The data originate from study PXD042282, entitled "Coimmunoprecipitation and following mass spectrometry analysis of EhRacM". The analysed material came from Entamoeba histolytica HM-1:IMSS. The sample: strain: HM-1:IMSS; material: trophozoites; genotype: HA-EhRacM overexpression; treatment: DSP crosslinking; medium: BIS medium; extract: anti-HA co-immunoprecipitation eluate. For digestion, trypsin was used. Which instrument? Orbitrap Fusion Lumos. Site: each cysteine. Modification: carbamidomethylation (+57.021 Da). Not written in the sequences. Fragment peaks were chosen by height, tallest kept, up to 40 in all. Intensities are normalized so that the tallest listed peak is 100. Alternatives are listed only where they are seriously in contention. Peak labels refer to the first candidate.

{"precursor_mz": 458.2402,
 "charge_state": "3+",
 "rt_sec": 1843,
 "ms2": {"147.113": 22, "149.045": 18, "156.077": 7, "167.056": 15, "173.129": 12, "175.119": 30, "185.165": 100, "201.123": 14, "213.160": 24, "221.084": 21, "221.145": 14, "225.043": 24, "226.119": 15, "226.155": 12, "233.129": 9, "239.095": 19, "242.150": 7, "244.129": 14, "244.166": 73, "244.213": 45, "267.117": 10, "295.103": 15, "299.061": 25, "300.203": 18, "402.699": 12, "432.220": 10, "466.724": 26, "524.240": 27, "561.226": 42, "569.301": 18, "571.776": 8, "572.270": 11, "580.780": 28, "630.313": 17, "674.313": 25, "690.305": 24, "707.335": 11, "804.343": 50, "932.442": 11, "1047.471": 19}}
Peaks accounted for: 175.119 (y1); 185.165 (a2); 213.160 (b2); 244.129 (internal-DK); 432.220 (y3); 466.724 (y7^2); 524.240 (y8^2); 571.776 (y9-H2O^2); 572.270 (y9-NH3^2); 580.780 (y9^2); 630.313 (y10^2); 690.305 (y5); 804.343 (y6); 932.442 (y7); 1047.471 (y8)
Match: LVIDKNEEQER
Probability: 0.99
Other candidates: n/a
Modified residues: none
Formula: C57H97N17O22
Theoretical neutral mass: 1371.6994 Da
Precursor error: -0.5 ppm
Matched intensity: 44%
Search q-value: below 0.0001
Source protein: Uncharacterized protein (EHI_103580, C4LVK2)
Order not shown by the fragments: Q9-E10